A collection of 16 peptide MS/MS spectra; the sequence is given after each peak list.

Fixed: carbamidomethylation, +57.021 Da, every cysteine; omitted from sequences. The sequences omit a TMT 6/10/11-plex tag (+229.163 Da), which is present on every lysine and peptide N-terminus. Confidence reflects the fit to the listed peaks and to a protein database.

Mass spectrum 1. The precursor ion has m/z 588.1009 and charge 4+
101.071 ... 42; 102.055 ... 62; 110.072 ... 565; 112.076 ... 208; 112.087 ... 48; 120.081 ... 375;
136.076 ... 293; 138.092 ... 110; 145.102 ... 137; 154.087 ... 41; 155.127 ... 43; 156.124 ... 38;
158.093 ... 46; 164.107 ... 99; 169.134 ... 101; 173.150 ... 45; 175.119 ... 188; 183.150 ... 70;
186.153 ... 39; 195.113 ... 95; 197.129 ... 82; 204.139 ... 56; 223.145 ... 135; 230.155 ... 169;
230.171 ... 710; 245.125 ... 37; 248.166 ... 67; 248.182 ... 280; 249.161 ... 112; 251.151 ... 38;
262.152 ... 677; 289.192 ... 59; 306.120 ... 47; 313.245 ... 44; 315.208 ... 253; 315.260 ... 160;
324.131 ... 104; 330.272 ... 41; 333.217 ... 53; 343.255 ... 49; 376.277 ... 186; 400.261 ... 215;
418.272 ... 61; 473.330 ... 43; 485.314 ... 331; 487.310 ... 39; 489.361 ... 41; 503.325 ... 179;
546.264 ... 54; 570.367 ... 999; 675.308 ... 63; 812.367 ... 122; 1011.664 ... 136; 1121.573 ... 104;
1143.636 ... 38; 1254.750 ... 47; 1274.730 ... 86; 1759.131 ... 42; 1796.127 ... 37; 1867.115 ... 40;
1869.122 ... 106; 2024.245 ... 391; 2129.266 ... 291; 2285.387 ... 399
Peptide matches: {"IM(ox)KLDNEIKALDSR": 0.90}
Modifications: oxidation on M2
Peak identities:
230.171: whole tag
262.152: y2
2024.245: b12-64
175.119: y1
315.260: a1
1011.664: b5-64
1274.730: y9
102.055: imm. E
343.255: b1
112.087: imm. R-17
1254.750: b7-64
158.093: y1-17
1143.636: y8-17
245.125: y2-17
1796.127: b10-64

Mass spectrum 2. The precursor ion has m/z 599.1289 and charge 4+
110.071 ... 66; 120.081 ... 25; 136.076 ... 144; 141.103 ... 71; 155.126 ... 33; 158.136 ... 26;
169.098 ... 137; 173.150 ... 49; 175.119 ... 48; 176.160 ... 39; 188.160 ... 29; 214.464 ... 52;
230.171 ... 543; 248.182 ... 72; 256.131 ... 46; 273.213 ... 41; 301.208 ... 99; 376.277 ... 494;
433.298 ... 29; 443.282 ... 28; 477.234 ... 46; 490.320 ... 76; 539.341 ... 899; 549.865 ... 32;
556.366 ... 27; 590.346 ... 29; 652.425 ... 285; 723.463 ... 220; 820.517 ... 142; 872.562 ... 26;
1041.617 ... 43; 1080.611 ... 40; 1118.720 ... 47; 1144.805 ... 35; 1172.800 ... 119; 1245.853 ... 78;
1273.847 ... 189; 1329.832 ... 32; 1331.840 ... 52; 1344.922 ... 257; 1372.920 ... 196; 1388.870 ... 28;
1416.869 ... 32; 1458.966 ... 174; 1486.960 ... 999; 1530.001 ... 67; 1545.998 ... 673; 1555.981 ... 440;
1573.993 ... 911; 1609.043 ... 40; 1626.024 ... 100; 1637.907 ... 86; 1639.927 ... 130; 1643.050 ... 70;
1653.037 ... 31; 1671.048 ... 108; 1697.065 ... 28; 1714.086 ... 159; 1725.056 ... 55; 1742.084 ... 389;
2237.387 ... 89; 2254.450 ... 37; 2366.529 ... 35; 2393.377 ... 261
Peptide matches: {"VKKETVNSPAIYK": 0.99}
Modifications: only the fixed ones
Peak identities:
1486.960: b7
1573.993: b8
539.341: y2
1545.998: a8
230.171: whole tag
376.277: y1
1555.981: b8-18
1742.084: b10
652.425: y3
1344.922: a6
723.463: y4
1372.920: b6
1273.847: b5
1458.966: a7
1714.086: a10
136.076: imm. Y
820.517: y5
169.098: internal PA
1172.800: b4
1671.048: b9
1245.853: a5
141.103: internal PA-28
1643.050: a9
1725.056: b10-17
256.131: internal SPA
1144.805: a4
1653.037: b9-18

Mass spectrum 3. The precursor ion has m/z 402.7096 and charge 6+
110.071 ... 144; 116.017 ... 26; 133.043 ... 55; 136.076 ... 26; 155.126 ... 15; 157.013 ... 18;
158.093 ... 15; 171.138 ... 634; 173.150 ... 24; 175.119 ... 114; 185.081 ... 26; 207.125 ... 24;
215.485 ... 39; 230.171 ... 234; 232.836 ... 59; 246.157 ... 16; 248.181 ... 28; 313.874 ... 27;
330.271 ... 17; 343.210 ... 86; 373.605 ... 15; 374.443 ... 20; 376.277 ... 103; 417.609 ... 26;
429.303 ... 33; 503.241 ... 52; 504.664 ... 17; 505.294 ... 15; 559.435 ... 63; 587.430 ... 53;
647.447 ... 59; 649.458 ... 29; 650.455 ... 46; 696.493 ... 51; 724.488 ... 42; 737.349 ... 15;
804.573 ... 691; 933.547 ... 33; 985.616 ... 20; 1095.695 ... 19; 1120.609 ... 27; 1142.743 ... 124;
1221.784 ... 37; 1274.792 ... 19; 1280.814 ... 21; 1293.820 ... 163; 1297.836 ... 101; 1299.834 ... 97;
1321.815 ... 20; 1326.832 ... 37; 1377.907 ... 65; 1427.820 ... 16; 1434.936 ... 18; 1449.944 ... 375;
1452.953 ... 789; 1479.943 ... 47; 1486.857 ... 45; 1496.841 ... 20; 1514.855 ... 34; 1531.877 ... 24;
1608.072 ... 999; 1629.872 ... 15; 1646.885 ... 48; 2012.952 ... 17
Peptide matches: {"KHTGERPYSCPHCPAR": 0.90}
Modifications: only the fixed ones
Peak identities:
230.171: whole tag
110.071: imm. H
175.119: y1
343.210: y3
559.435: a1
133.043: imm. C(cam)
587.430: b1
503.241: y4
696.493: a2
1486.857: a9
724.488: b2
1514.855: b9
136.076: imm. Y
1496.841: b9-18
1427.820: b8
246.157: y2
158.093: y1-17
737.349: y6

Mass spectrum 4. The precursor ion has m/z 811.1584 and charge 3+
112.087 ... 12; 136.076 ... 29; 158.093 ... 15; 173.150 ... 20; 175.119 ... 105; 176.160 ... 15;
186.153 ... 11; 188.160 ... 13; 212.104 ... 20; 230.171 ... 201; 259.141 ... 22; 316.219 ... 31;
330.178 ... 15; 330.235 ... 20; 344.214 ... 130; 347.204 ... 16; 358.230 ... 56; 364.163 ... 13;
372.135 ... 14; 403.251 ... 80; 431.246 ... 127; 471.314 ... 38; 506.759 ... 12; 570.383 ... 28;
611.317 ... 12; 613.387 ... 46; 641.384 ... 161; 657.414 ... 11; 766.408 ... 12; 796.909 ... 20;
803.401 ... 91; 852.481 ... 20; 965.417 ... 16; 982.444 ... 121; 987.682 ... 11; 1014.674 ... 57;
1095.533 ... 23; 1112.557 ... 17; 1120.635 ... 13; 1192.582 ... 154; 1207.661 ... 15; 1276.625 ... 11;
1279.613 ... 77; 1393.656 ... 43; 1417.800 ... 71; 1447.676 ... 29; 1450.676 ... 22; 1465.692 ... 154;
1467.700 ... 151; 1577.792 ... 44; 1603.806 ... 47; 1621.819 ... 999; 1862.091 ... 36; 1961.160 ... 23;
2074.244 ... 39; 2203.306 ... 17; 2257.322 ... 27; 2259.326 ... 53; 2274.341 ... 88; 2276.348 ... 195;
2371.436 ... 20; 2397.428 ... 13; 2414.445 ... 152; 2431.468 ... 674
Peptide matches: {"QLVSKPLSSSVSNNKR": 0.90}
Modifications: only the fixed ones
Peak identities:
2431.468: prec
230.171: whole tag
175.119: y1
1417.800: y11
1014.674: b5
358.230: b1
2074.244: y15
471.314: b2
1862.091: y13
570.383: b3
1961.160: y14
330.235: a1
1207.661: y9
158.093: y1-17
1120.635: y8
112.087: imm. R-17
657.414: b4

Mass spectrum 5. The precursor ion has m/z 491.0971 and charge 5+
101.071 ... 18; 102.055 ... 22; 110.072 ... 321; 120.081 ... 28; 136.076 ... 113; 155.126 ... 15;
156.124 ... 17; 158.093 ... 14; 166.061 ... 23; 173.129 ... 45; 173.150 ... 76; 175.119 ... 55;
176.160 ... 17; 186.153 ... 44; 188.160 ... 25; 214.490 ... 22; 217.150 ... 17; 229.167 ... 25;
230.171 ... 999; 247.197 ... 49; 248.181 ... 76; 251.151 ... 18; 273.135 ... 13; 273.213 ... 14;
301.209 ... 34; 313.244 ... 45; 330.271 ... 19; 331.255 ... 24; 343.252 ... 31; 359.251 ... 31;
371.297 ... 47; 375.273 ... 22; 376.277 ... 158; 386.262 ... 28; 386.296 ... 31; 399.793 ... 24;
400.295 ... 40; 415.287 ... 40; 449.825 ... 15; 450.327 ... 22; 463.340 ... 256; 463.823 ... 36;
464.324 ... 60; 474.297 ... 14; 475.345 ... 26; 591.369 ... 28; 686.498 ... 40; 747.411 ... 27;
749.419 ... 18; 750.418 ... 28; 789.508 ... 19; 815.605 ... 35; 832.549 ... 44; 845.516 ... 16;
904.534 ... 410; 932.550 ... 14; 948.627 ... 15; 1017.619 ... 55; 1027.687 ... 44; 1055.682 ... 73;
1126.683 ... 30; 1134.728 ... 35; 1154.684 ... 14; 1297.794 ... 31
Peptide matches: {"AMKDIHYSVKTNK": 0.99}
Modifications: only the fixed ones
Peak identities:
230.171: whole tag
904.534: b4
110.072: imm. H
376.277: y1
136.076: imm. Y
1017.619: b5
1134.728: y6
301.209: b1
359.251: y1-17
1297.794: y7
1126.683: a6
591.369: y3
789.508: b3
948.627: y4
1154.684: b6
273.213: a1

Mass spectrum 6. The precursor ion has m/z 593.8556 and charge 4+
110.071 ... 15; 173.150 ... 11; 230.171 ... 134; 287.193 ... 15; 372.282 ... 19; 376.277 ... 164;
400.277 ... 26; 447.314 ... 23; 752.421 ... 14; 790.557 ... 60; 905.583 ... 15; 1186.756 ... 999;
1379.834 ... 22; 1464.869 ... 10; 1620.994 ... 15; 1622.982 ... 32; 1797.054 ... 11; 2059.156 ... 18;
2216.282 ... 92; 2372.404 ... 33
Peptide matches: {"FFIDQSKKDAEK": 0.90}
Modifications: only the fixed ones
Peak identities:
376.277: y1
230.171: whole tag
2372.404: prec
1620.994: y8
752.421: b4
1797.054: b9

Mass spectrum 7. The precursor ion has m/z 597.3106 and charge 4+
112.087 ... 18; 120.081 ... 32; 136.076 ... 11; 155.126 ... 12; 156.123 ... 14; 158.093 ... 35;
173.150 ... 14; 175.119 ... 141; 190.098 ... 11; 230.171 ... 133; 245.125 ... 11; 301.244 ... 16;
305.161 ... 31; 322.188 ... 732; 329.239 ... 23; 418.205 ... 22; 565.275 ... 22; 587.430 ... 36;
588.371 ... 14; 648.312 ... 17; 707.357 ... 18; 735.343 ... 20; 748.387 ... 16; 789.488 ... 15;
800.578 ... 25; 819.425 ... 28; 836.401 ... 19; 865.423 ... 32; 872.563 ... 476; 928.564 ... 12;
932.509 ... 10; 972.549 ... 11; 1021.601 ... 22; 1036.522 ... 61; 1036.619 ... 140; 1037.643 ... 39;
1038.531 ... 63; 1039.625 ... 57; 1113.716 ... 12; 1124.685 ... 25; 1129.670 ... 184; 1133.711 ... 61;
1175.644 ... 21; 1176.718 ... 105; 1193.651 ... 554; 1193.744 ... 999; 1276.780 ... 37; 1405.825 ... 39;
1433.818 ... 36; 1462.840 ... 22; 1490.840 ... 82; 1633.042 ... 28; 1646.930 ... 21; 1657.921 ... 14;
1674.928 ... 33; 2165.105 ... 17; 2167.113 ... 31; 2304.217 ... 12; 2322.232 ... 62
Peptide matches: {"KSDRPVYEGPSM(ox)FGGER": 0.90}
Modifications: oxidation on M12
Peak identities:
175.119: y1
230.171: whole tag
1490.840: b9
1405.825: a8
1433.818: b8
587.430: b1
158.093: y1-17
1674.928: b11
120.081: imm. F
1124.685: b6-17
418.205: y4
1462.840: a9
565.275: y5
1646.930: a11
735.343: y7-64
112.087: imm. R-17
648.312: y6-64
789.488: b3
928.564: b4-17
136.076: imm. Y

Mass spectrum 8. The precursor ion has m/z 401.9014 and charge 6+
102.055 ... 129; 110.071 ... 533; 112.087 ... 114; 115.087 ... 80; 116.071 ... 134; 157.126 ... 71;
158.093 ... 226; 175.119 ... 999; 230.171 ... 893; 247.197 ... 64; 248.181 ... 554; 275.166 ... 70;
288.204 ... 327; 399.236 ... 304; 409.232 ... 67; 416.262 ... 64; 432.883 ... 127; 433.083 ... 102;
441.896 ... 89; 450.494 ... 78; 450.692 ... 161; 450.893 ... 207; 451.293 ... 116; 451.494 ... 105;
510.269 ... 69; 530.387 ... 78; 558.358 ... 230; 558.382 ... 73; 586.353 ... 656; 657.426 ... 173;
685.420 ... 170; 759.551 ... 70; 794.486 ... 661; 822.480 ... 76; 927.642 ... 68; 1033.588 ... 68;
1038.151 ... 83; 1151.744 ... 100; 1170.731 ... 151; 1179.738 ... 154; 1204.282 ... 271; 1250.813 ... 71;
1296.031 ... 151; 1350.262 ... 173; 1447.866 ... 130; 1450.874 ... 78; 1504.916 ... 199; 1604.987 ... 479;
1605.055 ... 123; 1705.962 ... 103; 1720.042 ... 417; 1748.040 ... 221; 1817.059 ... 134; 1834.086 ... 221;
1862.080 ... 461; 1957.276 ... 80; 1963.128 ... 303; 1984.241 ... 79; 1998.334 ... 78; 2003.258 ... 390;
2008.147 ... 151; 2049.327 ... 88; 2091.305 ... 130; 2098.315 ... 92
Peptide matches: {"RAEVHKVSRPENEQLR": 0.99}
Modifications: only the fixed ones
Peak identities:
175.119: y1
230.171: whole tag
794.486: a5
586.353: b3
110.071: imm. H
1862.080: b12
1720.042: a11
288.204: y2
399.236: y3-17
558.358: a3
158.093: y1-17
1748.040: b11
1834.086: a12
1504.916: b9-17
657.426: a4
685.420: b4
1179.738: b6
102.055: imm. E
112.087: imm. R-17
1151.744: a6
822.480: b5
416.262: y3

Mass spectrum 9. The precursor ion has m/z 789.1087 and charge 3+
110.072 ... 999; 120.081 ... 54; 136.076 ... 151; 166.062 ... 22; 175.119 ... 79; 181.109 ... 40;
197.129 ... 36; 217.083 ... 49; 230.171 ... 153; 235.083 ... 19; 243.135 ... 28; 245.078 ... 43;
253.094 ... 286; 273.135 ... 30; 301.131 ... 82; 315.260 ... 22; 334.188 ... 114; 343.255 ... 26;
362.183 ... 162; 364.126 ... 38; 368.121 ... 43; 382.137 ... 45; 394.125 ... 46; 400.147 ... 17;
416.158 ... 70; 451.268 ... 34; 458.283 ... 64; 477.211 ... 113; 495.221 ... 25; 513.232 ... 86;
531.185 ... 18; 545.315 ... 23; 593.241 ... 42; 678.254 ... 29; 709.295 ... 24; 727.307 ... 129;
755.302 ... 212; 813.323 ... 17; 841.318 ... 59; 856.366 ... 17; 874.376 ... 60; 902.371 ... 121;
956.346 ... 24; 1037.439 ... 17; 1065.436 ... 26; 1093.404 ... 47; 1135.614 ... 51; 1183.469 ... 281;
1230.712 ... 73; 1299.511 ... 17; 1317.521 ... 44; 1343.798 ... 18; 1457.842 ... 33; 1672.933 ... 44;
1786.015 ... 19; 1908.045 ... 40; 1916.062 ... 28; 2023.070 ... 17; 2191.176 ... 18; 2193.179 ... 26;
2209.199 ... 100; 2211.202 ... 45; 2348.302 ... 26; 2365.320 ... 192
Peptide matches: {"LDSVNKDLNSQLEYLR": 0.90}
Modifications: only the fixed ones
Peak identities:
2365.320: prec
230.171: whole tag
136.076: imm. Y
175.119: y1
1230.712: b7
458.283: b2
1135.614: y9
1672.933: b11
1908.045: y14
451.268: y3
1457.842: b9
343.255: b1
545.315: b3
315.260: a1
1786.015: b12
1343.798: b8
2023.070: y15

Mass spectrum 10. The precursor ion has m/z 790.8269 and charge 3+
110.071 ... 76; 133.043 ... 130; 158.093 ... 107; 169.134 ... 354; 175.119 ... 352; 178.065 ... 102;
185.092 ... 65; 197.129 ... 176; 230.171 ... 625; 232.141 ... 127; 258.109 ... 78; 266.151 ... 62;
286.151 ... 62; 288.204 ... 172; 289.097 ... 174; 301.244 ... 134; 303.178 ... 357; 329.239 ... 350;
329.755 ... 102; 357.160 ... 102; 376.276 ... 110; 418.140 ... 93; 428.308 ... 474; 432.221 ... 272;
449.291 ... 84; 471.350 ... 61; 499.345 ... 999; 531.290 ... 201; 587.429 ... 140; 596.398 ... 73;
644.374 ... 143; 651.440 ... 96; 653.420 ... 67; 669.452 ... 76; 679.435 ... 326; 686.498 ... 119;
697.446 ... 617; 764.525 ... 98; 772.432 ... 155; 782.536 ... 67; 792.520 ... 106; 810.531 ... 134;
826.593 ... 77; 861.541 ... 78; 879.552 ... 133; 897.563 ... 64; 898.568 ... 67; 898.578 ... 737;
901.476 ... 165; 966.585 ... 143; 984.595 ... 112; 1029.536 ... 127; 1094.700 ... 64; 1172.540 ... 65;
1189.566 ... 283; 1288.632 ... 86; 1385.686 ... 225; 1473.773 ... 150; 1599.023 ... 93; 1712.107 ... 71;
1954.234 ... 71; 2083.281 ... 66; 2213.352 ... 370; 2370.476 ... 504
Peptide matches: {"KGLELKQNLIEELR": 0.90}
Modifications: only the fixed ones
Peak identities:
230.171: whole tag
2370.476: prec
175.119: y1
288.204: y2
587.429: b1
158.093: y1-17
1599.023: b8
1954.234: b11
1712.107: b9
2083.281: b12

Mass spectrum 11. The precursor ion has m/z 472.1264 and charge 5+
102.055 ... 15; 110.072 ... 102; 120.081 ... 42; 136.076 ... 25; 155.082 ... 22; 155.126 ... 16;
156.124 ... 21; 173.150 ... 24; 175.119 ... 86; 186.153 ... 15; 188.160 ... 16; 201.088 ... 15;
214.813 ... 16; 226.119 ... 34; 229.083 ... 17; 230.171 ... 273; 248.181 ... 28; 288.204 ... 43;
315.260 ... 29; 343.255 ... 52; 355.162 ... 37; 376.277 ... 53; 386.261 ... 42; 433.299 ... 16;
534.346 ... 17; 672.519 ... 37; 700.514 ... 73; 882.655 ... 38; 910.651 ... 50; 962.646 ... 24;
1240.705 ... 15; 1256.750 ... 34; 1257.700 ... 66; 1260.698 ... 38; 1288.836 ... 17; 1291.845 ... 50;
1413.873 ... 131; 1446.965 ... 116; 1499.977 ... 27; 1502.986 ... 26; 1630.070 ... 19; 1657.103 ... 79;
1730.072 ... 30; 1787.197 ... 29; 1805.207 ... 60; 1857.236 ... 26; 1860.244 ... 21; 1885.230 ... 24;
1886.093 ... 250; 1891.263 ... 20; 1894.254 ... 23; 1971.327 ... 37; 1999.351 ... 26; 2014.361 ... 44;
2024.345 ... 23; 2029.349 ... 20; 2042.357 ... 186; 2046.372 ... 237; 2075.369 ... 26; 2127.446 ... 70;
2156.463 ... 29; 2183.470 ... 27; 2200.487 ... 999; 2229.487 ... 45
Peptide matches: {"IKPLPTKKTGK": 0.90}
Modifications: only the fixed ones
Peak identities:
230.171: whole tag
1446.965: y7
1657.103: y9
700.514: b2
376.277: y1
343.255: b1
910.651: b4
2014.361: y10
882.655: a4
672.519: a2
315.260: a1
534.346: y3
433.299: y2

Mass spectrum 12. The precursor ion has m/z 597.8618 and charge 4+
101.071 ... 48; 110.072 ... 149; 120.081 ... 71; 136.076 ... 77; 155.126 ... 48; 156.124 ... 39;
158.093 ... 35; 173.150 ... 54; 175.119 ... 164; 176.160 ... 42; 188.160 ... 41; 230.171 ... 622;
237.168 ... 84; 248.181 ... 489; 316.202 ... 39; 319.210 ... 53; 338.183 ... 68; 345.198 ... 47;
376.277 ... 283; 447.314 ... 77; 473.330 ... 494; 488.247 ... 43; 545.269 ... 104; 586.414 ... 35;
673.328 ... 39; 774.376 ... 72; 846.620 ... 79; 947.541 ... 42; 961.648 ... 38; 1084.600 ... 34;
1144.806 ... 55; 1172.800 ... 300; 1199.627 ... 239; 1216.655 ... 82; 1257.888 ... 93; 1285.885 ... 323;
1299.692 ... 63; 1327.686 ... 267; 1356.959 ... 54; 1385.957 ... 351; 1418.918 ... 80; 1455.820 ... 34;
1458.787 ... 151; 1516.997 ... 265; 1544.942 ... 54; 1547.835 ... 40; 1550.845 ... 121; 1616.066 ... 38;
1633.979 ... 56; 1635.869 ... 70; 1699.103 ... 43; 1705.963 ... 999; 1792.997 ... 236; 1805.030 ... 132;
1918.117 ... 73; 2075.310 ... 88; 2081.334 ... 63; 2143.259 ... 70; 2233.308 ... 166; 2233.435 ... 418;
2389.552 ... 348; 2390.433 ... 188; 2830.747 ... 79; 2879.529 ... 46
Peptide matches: {"KVKEIVMVTQGPSER": 0.99}
Modifications: only the fixed ones
Peak identities:
230.171: whole tag
1285.885: b5
1172.800: b4
175.119: y1
545.269: y5
1257.888: a5
774.376: y7
1144.806: a4
101.071: imm. Q
488.247: y4
673.328: y6
158.093: y1-17

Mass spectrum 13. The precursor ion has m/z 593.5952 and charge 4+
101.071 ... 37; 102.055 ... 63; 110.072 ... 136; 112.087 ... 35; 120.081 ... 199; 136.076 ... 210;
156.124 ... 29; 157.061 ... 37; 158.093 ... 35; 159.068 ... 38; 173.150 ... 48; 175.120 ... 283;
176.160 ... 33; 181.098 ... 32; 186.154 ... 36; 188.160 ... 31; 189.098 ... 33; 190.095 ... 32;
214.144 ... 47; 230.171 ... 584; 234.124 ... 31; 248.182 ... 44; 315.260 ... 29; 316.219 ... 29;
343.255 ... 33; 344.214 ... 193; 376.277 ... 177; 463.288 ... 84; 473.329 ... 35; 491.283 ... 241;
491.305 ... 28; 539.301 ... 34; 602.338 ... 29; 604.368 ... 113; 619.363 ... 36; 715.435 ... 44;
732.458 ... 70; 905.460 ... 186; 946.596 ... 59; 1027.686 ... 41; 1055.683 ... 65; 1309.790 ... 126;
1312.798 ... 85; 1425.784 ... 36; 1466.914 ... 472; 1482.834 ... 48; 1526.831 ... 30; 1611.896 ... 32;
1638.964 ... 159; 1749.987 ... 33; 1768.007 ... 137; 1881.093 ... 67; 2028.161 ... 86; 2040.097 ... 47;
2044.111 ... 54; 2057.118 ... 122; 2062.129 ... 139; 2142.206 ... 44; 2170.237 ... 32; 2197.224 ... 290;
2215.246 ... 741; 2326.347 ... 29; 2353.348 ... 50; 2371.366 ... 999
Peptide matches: {"NFIEGDYKTIAKER": 0.99}
Modifications: only the fixed ones
Peak identities:
2371.366: prec
230.171: whole tag
1466.914: y8
175.120: y1
491.283: b2
136.076: imm. Y
120.081: imm. F
344.214: b1
905.460: b6
1638.964: y10
1768.007: y11
604.368: b3
2028.161: y13
463.288: a2
732.458: y4
1881.093: y12
102.055: imm. E
946.596: y6
715.435: y4-17
1425.784: b8
112.087: imm. R-17
158.093: y1-17
1749.987: y11-18
1526.831: b9
316.219: a1

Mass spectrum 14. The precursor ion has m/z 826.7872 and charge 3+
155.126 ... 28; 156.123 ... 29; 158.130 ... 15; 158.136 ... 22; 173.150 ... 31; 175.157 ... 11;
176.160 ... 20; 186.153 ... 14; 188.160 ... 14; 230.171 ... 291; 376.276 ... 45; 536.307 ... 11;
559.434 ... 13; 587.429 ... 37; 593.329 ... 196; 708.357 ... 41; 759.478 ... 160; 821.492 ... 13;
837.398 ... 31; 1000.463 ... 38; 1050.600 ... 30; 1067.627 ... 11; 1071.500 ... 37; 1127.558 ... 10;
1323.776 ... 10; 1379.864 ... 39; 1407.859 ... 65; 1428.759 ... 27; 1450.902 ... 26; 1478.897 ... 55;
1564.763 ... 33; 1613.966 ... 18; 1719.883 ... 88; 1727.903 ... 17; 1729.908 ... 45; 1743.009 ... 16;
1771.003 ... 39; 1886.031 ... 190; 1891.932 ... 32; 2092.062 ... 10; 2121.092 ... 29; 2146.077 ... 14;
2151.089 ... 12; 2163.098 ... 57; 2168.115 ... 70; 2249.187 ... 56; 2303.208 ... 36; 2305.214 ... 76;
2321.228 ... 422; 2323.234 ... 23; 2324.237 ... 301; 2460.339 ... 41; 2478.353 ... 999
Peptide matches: {"KGDYQKAYEDGCK": 0.99}
Modifications: only the fixed ones
Peak identities:
2478.353: prec
230.171: whole tag
593.329: y3
1886.031: b10
759.478: b3
1719.883: y10
1407.859: b6
1478.897: b7
376.276: y1
708.357: y4
1771.003: b9
1379.864: a6
1000.463: y6
587.429: b1
1071.500: y7
1891.932: y12
837.398: y5
1050.600: b5
1428.759: y8
1450.902: a7
1743.009: a9
559.434: a1
536.307: y2

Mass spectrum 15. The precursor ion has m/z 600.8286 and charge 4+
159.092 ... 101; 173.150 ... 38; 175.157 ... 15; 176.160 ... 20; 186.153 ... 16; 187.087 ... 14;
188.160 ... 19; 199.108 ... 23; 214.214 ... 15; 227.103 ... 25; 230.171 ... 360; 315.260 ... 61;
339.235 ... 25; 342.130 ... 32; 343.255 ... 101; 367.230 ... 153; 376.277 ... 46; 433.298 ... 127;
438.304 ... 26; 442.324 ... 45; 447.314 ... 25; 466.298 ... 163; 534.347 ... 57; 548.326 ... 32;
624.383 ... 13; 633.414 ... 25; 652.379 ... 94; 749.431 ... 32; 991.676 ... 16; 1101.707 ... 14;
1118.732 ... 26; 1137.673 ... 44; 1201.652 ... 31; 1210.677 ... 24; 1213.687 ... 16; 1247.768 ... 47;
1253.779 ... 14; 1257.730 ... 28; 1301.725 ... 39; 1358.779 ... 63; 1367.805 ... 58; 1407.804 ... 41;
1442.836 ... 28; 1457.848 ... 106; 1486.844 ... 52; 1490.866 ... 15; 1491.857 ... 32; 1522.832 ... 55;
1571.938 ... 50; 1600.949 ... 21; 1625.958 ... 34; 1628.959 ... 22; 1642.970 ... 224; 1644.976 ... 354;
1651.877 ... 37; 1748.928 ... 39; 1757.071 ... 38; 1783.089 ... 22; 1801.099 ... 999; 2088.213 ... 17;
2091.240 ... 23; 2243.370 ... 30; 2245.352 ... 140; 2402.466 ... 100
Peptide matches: {"HVWPEDCEQKVSAK": 0.99}
Modifications: only the fixed ones
Peak identities:
230.171: whole tag
466.298: b2
367.230: b1
159.092: imm. W
652.379: b3
534.347: y3
1522.832: y9
1247.768: y7
376.277: y1
1407.804: y8
1748.928: y11
1651.877: y10
342.130: internal PED
749.431: b4
438.304: a2
1118.732: y6
633.414: y4
339.235: a1
447.314: y2
1101.707: y6-17

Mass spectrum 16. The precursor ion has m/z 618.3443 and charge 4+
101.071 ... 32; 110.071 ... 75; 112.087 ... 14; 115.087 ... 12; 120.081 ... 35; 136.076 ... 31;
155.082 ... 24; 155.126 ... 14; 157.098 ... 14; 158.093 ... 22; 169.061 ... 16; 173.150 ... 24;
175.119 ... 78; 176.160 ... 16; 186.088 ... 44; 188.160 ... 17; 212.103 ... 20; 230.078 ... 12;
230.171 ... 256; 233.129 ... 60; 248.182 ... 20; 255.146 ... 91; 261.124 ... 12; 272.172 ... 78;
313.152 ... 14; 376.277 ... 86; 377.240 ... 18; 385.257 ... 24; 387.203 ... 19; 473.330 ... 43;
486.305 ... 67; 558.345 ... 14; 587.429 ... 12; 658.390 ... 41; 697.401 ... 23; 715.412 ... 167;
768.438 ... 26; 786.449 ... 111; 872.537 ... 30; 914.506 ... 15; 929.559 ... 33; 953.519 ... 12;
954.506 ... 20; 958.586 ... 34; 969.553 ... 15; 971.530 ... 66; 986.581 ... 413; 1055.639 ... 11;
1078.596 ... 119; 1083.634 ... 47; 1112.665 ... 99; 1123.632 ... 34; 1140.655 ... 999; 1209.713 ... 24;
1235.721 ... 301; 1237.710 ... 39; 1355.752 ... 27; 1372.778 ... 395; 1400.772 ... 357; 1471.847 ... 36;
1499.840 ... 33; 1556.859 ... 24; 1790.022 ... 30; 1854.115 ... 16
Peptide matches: {"KNGNGGPGPYVGQAGTATLPR": 0.99}
Modifications: only the fixed ones
Peak identities:
1140.655: b8
986.581: b6
1372.778: a10
1400.772: b10
230.171: whole tag
715.412: y7
786.449: y8
1112.665: a8
255.146: y2-17
272.172: y2
175.119: y1
486.305: y4
971.530: y10
233.129: internal PY-28
1083.634: b7
186.088: internal GQ
658.390: y6
1237.710: b9
1471.847: a11
958.586: a6
1123.632: b8-17
929.559: b5
1499.840: b11
101.071: imm. Q
136.076: imm. Y
872.537: b4
768.438: y8-18
1209.713: a9
1556.859: b12
155.082: internal GP
385.257: y3
697.401: y7-18
158.093: y1-17
954.506: y10-17
212.103: internal GGP
914.506: y9
969.553: b6-17
112.087: imm. R-17
157.098: internal VG
261.124: internal PY
953.519: y10-18
587.429: b1
1055.639: a7

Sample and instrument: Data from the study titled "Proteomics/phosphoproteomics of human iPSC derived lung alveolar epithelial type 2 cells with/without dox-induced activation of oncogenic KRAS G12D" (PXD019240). Taxonomy: Homo sapiens. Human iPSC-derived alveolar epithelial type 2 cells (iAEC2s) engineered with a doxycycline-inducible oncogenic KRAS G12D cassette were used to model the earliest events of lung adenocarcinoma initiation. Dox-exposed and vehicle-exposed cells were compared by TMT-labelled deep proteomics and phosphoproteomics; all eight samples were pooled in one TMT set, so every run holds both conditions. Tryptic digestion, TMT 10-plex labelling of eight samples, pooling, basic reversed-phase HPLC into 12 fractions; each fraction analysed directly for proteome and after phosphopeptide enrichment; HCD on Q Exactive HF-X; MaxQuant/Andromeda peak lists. The peptides result from digestion with trypsin. The mass spectrometer used for acquisition was Q Exactive HF-X. Fragments with a clear isotope pattern were recalculated as singly charged ions.